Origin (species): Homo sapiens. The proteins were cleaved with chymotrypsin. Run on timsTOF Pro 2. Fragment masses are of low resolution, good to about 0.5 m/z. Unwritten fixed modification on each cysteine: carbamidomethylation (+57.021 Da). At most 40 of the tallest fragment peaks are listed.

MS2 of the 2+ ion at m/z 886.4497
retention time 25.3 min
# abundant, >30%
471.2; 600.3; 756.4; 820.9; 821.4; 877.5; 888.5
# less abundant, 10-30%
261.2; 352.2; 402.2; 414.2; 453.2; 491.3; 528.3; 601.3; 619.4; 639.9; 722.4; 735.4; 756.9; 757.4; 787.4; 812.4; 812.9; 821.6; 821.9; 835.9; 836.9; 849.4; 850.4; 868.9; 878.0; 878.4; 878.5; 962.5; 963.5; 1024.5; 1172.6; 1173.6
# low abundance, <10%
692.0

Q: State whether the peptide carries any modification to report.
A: Modifications to report: none.

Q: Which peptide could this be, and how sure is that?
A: TPSGQEPILTEKETEL [very high]

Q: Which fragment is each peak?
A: 261.2 y2, 491.3 y4, 619.4 y5, 849.4 y7, 962.5 y8, 1172.6 y10, 787.4 y14++, 835.9 y15++, 471.2 b5, 600.3 b6, 1024.5 b10, 756.4 b14++, 820.9 b15++, 453.2 b5-H2O, 877.5 prec-H2O++

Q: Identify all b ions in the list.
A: b5, b6, b10, b14 and b15.

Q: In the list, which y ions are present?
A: y2, y4, y5, y7, y8, y10, y14 and y15.

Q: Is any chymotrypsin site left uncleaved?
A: 1, located after L9.

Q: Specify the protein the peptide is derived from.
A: Microtubule-associated protein 2 (MAP2, P11137), residues 427 to 442.